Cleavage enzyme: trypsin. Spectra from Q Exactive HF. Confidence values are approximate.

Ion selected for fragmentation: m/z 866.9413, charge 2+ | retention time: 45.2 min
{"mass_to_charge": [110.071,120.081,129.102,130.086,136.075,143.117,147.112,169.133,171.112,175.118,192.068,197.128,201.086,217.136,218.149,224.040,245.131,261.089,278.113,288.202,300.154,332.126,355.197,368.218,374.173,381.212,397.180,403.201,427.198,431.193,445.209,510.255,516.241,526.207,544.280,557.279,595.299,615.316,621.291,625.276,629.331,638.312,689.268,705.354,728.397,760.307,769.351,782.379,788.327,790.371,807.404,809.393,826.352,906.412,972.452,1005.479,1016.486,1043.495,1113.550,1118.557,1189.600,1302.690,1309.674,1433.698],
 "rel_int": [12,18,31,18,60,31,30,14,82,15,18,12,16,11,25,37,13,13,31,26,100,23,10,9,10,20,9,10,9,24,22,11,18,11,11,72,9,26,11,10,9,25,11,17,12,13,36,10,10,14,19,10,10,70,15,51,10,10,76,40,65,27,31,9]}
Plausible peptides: {"VAEMLALVHMQEYAK": 0.99}
PTMs: none | Calculated mass: 1731.8688 Da | Bonds covered: 13 of 14 | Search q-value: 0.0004
Peak assignments: imm H = 110.071; y1-H2O = 129.102; y1-NH3 = 130.086; imm Y = 136.075; a2 = 143.117; y1 = 147.112; b2 = 171.112; int AE = 201.086; int ML-CO = 217.136; y2 = 218.149; int ML = 245.131; int EM = 261.089; b3 = 300.154; int AEM = 332.126; int EML = 374.173; y3 = 381.212; a4 = 403.201; b4 = 431.193; int AEML = 445.209; y4 = 510.255; int HMQE = 526.207; b5 = 544.280; y10²⁺ = 595.299; b6 = 615.316; y5-NH3 = 621.291; y5 = 638.312; b7 = 728.397; y6 = 769.351; y7 = 906.412; y8 = 1005.479; y9 = 1118.557; y10 = 1189.600; y11 = 1302.690